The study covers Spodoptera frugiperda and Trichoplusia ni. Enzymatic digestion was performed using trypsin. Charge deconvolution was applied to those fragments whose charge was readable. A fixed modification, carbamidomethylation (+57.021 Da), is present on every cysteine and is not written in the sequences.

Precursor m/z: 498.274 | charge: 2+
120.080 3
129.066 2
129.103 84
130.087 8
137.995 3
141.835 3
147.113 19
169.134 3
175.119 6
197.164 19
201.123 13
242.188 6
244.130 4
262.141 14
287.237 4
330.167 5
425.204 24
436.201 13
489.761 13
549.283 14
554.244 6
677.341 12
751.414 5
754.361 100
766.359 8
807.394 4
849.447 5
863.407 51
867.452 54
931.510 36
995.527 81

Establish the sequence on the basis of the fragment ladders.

Precursor at m/z 498.274 and 2+, hence neutral mass 994.533 Da.

y series, reading in from the C-terminus, initial value water plus a proton (19.018):
y1 147.113: +128.095 = K
y2 262.141: +115.028 = D
y3 425.204: +163.063 = Y
y4 554.244: +129.040 = E
y6 754.361: +200.117 = a gap that fits L/I + S, or T + V (order open)
y7 867.452: +113.091 = L/I
Remaining mass between the last y ion and MH+: 128.09 = K

b ladder from the N-terminus, baseline proton = 1.007:
b2 242.188: +241.181 = a gap that fits K + L/I (order open)
b ion 849.447: +607.259 = a stretch of undetermined residues
The whole peptide (MH+ - H2O) lies 128.08 above the last b ion, matching K

So far the sequence reads KL[200.117]EYDK, with masses in place of the unread parts. Each L may be isoleucine.

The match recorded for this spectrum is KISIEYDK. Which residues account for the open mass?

200.117 Da is SI, whose residues add up to 200.116.
Peptide mass: 994.534 Da (calculated).

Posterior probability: 0.99
Peak identities:
129.103 → y1-H2O
130.087 → y1-NH3
147.113 → y1
201.123 → internal-IS
242.188 → b2
244.130 → y2-H2O
262.141 → y2
330.167 → internal-SIE
425.204 → y3
489.761 → p-NH3++
554.244 → y4
754.361 → y6
849.447 → b7
867.452 → y7